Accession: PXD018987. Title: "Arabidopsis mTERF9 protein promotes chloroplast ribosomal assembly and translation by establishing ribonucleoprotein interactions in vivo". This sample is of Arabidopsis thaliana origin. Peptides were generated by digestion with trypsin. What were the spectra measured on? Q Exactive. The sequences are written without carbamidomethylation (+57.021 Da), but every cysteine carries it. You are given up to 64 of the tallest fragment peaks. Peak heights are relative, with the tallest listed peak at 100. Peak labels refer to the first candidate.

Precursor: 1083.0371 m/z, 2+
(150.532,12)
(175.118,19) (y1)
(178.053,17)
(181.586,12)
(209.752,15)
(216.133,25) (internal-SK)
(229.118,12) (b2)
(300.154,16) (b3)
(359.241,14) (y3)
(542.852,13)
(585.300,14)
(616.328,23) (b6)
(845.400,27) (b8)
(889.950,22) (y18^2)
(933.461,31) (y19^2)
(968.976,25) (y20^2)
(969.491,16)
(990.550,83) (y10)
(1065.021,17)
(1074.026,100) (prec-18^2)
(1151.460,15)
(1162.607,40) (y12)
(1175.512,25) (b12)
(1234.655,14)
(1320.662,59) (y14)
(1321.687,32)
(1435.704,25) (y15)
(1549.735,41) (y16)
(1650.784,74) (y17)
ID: EVASKTNDSAGDGTTTASILAR - 99%
PTMs: none
Molecular formula: C87H149N27O37
Calculated monoisotopic mass: 2164.0608 Da
Error: -0.5 ppm